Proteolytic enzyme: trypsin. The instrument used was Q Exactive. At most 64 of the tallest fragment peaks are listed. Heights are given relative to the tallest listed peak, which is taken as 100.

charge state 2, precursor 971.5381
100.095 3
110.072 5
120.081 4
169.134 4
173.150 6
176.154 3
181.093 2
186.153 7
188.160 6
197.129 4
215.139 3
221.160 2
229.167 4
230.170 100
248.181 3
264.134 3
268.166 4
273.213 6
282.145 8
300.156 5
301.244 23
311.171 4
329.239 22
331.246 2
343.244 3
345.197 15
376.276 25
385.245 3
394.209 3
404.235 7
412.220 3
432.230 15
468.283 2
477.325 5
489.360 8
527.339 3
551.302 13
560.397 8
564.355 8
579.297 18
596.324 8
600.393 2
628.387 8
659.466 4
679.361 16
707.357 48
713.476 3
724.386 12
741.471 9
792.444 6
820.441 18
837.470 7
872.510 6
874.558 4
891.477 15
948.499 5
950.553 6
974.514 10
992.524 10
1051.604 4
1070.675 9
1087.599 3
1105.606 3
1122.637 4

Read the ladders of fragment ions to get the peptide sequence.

Since the precursor at m/z 971.5381 has charge 2+, its neutral mass is 1941.062 Da.

The y ladder begins at 19.018 (water plus a proton) and is read from the C-terminus:
y1 376.276: +357.258 = K(+229.16)
y2 477.325: +101.049 = T
y3 564.355: +87.030 = S
y4 724.386: +160.031 = C(+57.02)
y5 837.470: +113.084 = L/I
y6 950.553: +113.083 = L/I
y7 1051.604: +101.051 = T
y8 1122.637: +71.033 = A
Difference between MH+ and the last y ion: 819.43 = a stretch that the mass alone does not identify

b series, reading in from the N-terminus, initial value a proton (1.007):
b1 345.197: +344.190 = D with the terminal +229.16
b2 432.230: +87.033 = S
b3 579.297: +147.067 = F
b4 707.357: +128.060 = Q
b5 820.441: +113.084 = L/I
b6 891.477: +71.036 = A
b7 992.524: +101.047 = T
b8 1105.606: +113.082 = L/I

[+229.1629]-DSFQIATLIC[+57.0215]STK[+229.1629], calculated mass 1941.065 Da, is the peptide that was matched. Caveat: nothing in these steps tells L from I.

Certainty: near certain
Identified fragments: y1 376.276 | y2 477.325 | y3 564.355 | y4 724.386 | y5 837.470 | y6 950.553 | y7 1051.604 | y8 1122.637 | b1 345.197 | b2 432.230 | b3 579.297 | b4 707.357 | b5 820.441 | b6 891.477 | b7 992.524 | b8 1105.606 | b7-18 974.514 | b8-18 1087.599 | a2 404.235 | a3 551.302 | a4 679.361 | a5 792.444 | int TL-18 197.129 | int TL 215.139 | imm F 120.081 | whole tag 230.170